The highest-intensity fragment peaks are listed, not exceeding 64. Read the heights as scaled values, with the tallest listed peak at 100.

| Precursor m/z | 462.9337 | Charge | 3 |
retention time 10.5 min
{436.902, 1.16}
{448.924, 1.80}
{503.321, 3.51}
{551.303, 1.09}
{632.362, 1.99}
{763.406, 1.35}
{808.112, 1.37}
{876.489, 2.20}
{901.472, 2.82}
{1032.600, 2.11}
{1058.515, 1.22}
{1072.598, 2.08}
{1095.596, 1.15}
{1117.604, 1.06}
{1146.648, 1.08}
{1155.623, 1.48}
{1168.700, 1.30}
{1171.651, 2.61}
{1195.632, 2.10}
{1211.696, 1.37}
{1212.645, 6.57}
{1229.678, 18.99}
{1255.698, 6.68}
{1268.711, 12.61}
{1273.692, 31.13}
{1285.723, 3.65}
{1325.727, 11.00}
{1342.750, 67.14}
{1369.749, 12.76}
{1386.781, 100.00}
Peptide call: TPRRPFEKSRL
How sure: 0.90
Alternatives: none close
Modified residues: none | Elemental formula: C61H103N21O16 | Calculated monoisotopic mass: 1385.7892 Da | Error: -7.1 ppm | Bonds covered: 6 of 10 | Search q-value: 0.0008 | Organism: Homo sapiens | Measured neutral mass: 1385.779 Da | Stretches of unproven order: P2-R3, P5-F6, K8-R10
Peak identities:
503.321  y4
632.362  y5
876.489  y7
1032.600  y8
1171.651  y9-NH3
1255.698  b10
1268.711  y10-NH3
1285.723  y10
1386.781  precursor

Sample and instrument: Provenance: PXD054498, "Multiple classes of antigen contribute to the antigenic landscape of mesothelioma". The sample originates from Homo sapiens. Conditions of this sample: material: pleural effusion cells; clinical group: epithelioid malignant pleural mesothelioma; extract: HLA class I peptides (W6/32 immunoprecipitation). Take into account that no protease digestion was applied to these peptides. Instrument | Bruker Daltonics timsTOF series.